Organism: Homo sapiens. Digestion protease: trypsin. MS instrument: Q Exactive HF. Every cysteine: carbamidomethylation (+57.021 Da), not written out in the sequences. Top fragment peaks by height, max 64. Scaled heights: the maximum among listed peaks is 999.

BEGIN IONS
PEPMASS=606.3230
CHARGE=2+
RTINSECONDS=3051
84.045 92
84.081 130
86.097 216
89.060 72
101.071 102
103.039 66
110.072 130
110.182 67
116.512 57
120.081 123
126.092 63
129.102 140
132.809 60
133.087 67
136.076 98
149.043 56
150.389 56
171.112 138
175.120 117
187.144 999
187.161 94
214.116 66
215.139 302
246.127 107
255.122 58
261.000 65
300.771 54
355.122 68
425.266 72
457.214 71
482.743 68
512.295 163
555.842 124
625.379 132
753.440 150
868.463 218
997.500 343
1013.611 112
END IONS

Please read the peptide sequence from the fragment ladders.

A neutral mass of 1210.631 Da follows from the precursor at m/z 606.3230 with charge 2+.

y series, C-terminal residue first, counted from water plus a proton (19.018):
y1 175.120: +156.102 = R
y3 425.266: +250.146 = a gap consistent with H + L/I
y4 512.295: +87.029 = S
y5 625.379: +113.084 = L/I
y6 753.440: +128.061 = Q
y7 868.463: +115.023 = D
y8 997.500: +129.037 = E
From the final y ion to the full peptide (MH+): 214.14 = a gap consistent with L/I + T

These steps get as far as [gap 214.14]EDQLS[gap 250.146]R, leaving the gaps open. Each L may be isoleucine.

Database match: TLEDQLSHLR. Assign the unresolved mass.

214.14 Da is TL, whose residues add up to 214.132.
250.146 Da is HL, whose residues add up to 250.143.
The whole peptide comes to 1210.631 Da, against 1210.631 measured.

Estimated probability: 0.99
Peak identities: 175.12 [y1] | 425.27 [y3] | 512.30 [y4] | 625.38 [y5] | 753.44 [y6] | 868.46 [y7] | 997.50 [y8] | 215.14 [b2] | 187.14 [a2] | 84.05 [immonium E-H2O] | 86.10 [immonium L/I] | 101.07 [immonium Q] | 110.07 [immonium H]